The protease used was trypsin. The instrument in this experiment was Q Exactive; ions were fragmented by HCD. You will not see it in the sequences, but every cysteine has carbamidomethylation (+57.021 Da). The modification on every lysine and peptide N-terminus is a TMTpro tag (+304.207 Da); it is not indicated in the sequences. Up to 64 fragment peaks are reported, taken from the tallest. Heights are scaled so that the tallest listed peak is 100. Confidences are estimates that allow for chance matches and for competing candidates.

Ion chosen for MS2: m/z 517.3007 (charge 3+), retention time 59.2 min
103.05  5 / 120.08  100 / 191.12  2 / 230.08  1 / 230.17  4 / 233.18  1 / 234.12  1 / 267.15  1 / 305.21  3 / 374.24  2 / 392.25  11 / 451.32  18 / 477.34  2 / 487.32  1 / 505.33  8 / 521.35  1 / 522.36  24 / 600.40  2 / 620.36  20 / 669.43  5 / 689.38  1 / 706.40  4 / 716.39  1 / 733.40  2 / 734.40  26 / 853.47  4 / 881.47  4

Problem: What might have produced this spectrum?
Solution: SLDNFFAK
Certainty: 99%

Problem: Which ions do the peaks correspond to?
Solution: 120.08: immonium F, 734.40: b4, 522.36: y2, 620.36: b3, 451.32: y1, 392.25: b1, 505.33: b2, 669.43: y3, 706.40: a4, 853.47: a5, 881.47: b5, 305.21: intact tag, 477.34: a2, 487.32: b2-H2O, 230.08: int(DN), 716.39: b4-H2O

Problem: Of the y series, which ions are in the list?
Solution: y1, y2 and y3.

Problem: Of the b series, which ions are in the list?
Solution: b1, b2, b3, b4 and b5.

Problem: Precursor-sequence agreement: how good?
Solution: That is an error of +0.4 ppm, since the calculated m/z is 517.3005.

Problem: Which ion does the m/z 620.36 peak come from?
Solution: The peak at m/z 620.36 is b3: the first 3 residues (SLD), charge 1+.